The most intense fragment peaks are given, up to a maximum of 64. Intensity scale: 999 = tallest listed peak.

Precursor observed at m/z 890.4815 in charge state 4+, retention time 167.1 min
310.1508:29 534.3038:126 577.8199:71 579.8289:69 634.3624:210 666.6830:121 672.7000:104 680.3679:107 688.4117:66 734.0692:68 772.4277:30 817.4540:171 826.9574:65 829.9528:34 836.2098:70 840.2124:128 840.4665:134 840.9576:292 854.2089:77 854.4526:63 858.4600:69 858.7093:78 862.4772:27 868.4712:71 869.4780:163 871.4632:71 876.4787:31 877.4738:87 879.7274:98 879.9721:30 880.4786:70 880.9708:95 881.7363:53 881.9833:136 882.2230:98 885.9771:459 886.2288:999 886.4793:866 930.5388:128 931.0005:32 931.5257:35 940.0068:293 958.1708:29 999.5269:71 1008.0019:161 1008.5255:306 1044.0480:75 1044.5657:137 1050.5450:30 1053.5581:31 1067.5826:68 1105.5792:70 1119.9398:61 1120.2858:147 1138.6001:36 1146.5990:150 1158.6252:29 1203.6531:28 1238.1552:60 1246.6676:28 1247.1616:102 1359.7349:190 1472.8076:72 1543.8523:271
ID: NSPLVSRLTLYDIAHTPGVAADLSHIETRANVK (confidence 90%)
PTMs: none
Chemical formula: C156H256N46O49
Error: +0.4 ppm
From protein: Malate dehydrogenase, mitochondrial (Mdh2, P08249)
Organism: Mus musculus
Measured neutral mass: 3557.897 Da
Stretches of unproven order: N1-S2, P3-D12, T16-P17, G18-A20, A21-D22, T28-K33
Fragment matches: y6 at 688.4117, y7 at 817.4540, y8 at 930.5388, y9 at 1067.5826, y9++ at 534.3038, y10++ at 577.8199, y11++ at 634.3624, y19++ at 1008.5255, y19+++ at 672.7000, y20++ at 1044.0480, y21+++ at 734.0692, y31+++ at 1119.9398, y31++++ at 840.2124, b12 at 1359.7349, b12++ at 680.3679, b13 at 1472.8076, b14 at 1543.8523, b14++ at 772.4277, b15++ at 840.9576, b17++ at 940.0068, b20++ at 1053.5581, b22++ at 1146.5990, b24++ at 1246.6676, y17-H2O++ at 880.4786, y17-NH3++ at 880.9708, y19-H2O++ at 999.5269, b17-H2O++ at 931.0005, b20-H2O++ at 1044.5657, b24-NH3++ at 1238.1552, prec-H2O++++ at 885.9771, prec-NH3++++ at 886.2288, internal AHT at 310.1508, y31++++ iso1 at 840.4665, prec-NH3++++ iso1 at 886.4793

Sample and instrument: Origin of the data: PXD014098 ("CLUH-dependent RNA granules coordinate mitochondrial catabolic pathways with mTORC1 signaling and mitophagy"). Species of origin: Mus musculus. Sample conditions: material: primary hepatocytes; genotype: liver-specific Cluh knockout. The digestion used trypsin. Precursors were fragmented using HCD; instrument: Q Exactive.